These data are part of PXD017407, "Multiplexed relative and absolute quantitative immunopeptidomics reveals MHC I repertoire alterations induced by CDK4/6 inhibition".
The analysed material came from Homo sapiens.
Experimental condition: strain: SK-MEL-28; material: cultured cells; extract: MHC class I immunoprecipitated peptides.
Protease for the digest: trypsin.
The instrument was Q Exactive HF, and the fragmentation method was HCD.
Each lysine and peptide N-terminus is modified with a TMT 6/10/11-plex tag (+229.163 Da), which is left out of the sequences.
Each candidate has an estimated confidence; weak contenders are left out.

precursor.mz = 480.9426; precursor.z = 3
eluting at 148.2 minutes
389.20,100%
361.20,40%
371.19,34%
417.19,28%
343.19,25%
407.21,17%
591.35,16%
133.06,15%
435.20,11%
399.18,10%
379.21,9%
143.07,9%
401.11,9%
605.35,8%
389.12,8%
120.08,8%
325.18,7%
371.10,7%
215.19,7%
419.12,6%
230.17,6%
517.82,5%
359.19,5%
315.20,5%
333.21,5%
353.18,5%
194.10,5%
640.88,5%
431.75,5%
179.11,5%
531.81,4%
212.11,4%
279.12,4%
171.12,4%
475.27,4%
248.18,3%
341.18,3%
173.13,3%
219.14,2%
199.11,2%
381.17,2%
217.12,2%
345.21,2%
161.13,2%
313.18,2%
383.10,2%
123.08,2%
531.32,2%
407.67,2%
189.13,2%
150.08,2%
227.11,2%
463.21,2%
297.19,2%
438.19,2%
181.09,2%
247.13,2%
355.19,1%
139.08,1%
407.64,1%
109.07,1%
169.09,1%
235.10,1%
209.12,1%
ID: VEFTRSLFVN
Assignment confidence: tentative, 50%
Alternative assignments: anything else (tentative, 50%)
Observed mass: 1439.806 Da
Annotated peaks: 120.08 is imm F, 133.06 is y1, 230.17 is tag ion, 431.75 is b5++, 475.27 is b6++, 531.81 is b7++, 605.35 is b3